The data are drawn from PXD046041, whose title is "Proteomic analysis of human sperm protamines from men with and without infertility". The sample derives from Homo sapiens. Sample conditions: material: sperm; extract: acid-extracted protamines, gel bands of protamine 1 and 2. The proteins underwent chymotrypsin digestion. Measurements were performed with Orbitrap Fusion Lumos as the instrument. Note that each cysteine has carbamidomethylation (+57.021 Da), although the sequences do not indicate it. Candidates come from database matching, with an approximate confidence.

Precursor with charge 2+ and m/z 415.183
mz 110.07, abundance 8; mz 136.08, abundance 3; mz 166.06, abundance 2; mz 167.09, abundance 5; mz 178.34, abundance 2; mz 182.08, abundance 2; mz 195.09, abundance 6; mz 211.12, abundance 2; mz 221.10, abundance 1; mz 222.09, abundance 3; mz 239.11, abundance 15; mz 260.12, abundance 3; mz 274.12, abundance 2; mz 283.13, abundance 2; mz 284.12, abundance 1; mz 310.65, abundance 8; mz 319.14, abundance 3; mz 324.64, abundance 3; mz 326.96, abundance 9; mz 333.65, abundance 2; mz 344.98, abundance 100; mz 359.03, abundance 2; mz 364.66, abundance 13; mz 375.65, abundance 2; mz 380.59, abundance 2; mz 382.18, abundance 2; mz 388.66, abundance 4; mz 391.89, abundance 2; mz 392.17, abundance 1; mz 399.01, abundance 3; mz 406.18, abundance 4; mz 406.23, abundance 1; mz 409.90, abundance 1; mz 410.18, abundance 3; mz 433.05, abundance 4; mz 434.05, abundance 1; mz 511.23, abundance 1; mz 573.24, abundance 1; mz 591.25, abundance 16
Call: THGQSHY
Certainty: 99%
Formula: C35H48N12O12; Calculated mass: 828.3515 Da; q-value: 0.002; Taxon: Homo sapiens; Specificity: one end was not made by the enzyme
Interpreted peaks:
mz 110.07, abundance 8, ion imm H; mz 136.08, abundance 3, ion imm Y; mz 166.06, abundance 2, ion unknown; mz 167.09, abundance 5, ion unknown; mz 178.34, abundance 2, ion unknown; mz 182.08, abundance 2, ion y1; mz 195.09, abundance 6, ion unknown; mz 211.12, abundance 2, ion a2; mz 221.10, abundance 1, ion b2-H2O; mz 222.09, abundance 3, ion unknown; mz 239.11, abundance 15, ion b2; mz 260.12, abundance 3, ion unknown; mz 274.12, abundance 2, ion unknown; mz 283.13, abundance 2, ion unknown; mz 284.12, abundance 1, ion unknown; mz 310.65, abundance 8, ion unknown; mz 319.14, abundance 3, ion y2; mz 324.64, abundance 3, ion b6^2; mz 326.96, abundance 9, ion unknown; mz 333.65, abundance 2, ion unknown; mz 344.98, abundance 100, ion unknown; mz 359.03, abundance 2, ion unknown; mz 364.66, abundance 13, ion y6^2; mz 375.65, abundance 2, ion unknown; mz 380.59, abundance 2, ion unknown; mz 382.18, abundance 2, ion unknown; mz 388.66, abundance 4, ion unknown; mz 391.89, abundance 2, ion unknown; mz 392.17, abundance 1, ion unknown; mz 399.01, abundance 3, ion unknown; mz 406.18, abundance 4, ion y3; mz 406.23, abundance 1, ion unknown; mz 409.90, abundance 1, ion unknown; mz 410.18, abundance 3, ion int HGQS; mz 433.05, abundance 4, ion unknown; mz 434.05, abundance 1, ion unknown; mz 511.23, abundance 1, ion b5; mz 573.24, abundance 1, ion y5-H2O; mz 591.25, abundance 16, ion y5